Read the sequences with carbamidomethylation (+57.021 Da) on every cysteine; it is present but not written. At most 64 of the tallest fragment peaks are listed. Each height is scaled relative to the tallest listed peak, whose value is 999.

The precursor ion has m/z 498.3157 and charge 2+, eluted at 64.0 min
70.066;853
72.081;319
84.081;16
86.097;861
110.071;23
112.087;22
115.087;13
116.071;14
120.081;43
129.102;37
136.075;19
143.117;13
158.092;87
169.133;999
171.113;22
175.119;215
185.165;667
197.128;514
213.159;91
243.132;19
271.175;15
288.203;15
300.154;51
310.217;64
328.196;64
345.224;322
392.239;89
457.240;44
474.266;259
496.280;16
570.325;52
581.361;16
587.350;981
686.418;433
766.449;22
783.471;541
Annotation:
70.07 immonium P
72.08 immonium V
86.10 immonium L/I
112.09 immonium R-NH3
143.12 internal-GL-CO
158.09 y(1)-NH3
169.13 internal-PV-CO
171.11 internal-GL
175.12 y(1)
185.17 a(2)
197.13 internal-PV
213.16 b(2)
243.13 internal-IE
271.18 y(2)-NH3
288.20 y(2)
300.15 internal-IEG
328.20 y(3)-NH3
345.22 y(3)
392.24 y(7)++
457.24 y(4)-NH3
474.27 y(4)
570.33 y(5)-NH3
587.35 y(5)
686.42 y(6)
766.45 y(7)-NH3
783.47 y(7)
Proposed sequence: VIPVIEGLR, 0.50; or VLPVIEGLR, 0.50
I/L variants: identical fragment masses.
Measured neutral mass: 994.617 Da

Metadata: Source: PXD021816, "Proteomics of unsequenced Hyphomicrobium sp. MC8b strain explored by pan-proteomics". Material from Hyphomicrobium sp. MC8b was analysed. Sample conditions: strain: MC8b; material: cells; medium: mineral minimal medium; time: exponential phase; genome: PRJEB40967. The proteins underwent trypsin digestion. MS used: Q Exactive HF.